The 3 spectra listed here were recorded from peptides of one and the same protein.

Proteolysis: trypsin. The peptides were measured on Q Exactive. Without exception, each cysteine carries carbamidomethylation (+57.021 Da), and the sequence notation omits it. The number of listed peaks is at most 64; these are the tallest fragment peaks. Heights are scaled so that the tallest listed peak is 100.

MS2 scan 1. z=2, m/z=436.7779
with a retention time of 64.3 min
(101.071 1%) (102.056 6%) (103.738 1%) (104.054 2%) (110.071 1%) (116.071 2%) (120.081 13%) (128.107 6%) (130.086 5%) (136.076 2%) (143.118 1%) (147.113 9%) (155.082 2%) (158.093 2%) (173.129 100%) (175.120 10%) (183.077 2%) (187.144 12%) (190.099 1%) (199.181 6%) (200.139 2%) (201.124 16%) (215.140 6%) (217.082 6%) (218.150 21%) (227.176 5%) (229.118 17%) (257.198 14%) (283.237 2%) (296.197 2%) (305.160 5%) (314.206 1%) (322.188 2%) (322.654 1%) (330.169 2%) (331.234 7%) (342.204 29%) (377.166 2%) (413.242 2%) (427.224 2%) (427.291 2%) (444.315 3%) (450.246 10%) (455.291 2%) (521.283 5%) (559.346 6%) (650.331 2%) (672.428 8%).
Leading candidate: SLLDLIAK [firm, 99%]
Assignments:
173.129 → a2
342.204 → internal LLD
218.150 → y2
229.118 → internal LD
201.124 → b2
147.113 → y1
672.428 → y6
331.234 → y3
199.181 → internal LL-CO
559.346 → y5
130.086 → y1-NH3
227.176 → internal LL
444.315 → y4
427.291 → y4-NH3
413.242 → internal DLIA
296.197 → b3-H2O
200.139 → y2-H2O
314.206 → b3

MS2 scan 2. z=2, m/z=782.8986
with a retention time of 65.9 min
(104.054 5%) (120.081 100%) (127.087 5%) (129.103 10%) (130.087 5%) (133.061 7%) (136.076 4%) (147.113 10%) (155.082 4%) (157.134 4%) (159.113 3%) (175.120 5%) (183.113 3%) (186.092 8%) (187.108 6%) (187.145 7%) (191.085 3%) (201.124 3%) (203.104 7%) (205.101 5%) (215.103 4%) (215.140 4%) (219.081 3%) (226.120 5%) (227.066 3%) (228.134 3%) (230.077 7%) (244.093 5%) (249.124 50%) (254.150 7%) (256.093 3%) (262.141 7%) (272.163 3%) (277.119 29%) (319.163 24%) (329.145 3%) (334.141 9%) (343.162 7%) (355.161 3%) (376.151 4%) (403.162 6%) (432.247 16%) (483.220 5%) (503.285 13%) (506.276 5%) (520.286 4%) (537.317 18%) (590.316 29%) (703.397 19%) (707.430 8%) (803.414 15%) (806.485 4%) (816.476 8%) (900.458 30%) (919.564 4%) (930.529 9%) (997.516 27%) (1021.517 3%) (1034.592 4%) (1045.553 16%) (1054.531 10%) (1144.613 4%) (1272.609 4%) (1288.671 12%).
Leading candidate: FEGSVDNLLSAIGDK [firm, 99%]
Assignments:
120.081 → immonium F
249.124 → a2
277.119 → b2
590.316 → y6
319.163 → y3
703.397 → y7
1045.553 → y10
432.247 → y4
503.285 → y5
1288.671 → y13
129.103 → y1-H2O
147.113 → y1
334.141 → b3
930.529 → y9
816.476 → y8
343.162 → internal DNL
262.141 → y2
254.150 → internal LSA-H2O
230.077 → internal DN
187.108 → internal SV
403.162 → b4-H2O
130.087 → y1-NH3
1144.613 → y11
215.103 → internal VD
272.163 → internal LSA
228.134 → internal NL
201.124 → internal LS
183.113 → internal LS-H2O
329.145 → internal VDN
159.113 → internal SV-CO
Probably co-isolated: DQTGCEVVAISMGPPPAESMLR (3+, m/z 782.37): y1 175.120, b2 244.093, y4 506.276, y7 803.414, y8 900.458, y9 997.516, y10 1054.531, y12 1272.609

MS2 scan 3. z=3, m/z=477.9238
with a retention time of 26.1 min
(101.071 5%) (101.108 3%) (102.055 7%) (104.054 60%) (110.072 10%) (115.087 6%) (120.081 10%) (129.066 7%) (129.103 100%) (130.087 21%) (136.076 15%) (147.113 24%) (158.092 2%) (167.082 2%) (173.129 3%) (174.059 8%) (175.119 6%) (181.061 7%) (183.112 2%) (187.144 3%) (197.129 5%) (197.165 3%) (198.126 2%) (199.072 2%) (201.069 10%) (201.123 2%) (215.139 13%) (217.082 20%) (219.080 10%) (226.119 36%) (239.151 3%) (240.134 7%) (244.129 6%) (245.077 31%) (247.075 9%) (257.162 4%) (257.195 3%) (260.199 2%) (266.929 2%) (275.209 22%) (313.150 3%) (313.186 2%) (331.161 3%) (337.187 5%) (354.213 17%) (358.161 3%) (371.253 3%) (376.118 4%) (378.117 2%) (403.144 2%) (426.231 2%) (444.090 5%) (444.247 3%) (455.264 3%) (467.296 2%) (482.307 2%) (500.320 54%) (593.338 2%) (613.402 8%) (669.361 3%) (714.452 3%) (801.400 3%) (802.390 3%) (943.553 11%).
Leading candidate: MDELSDKLPQKK [firm, 99%]
Assignments:
129.103 → y1-H2O
104.054 → immonium M
500.320 → y4
147.113 → y1
275.209 → y2
130.087 → y1-NH3
354.213 → internal PQK
943.553 → y8
219.080 → a2
247.075 → b2
613.402 → y5
102.055 → immonium E
101.071 → immonium Q
376.118 → b3
331.161 → internal SDK
444.247 → internal LSDK
358.161 → internal DEL
257.195 → y2-H2O
313.150 → internal SDK-H2O
371.253 → y6 2+
101.108 → immonium K
482.307 → y4-H2O
467.296 → internal KLPQ

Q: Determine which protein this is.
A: DUF5723 domain-containing protein (HMPREF9195_00889, A0AA87NN80, Treponema medium).

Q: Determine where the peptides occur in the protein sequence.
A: SLLDLIAK (236-243), FEGSVDNLLSAIGDK (389-403), MDELSDKLPQKK (414-425).

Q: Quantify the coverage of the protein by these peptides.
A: A total of 35 of 537 residues (7%).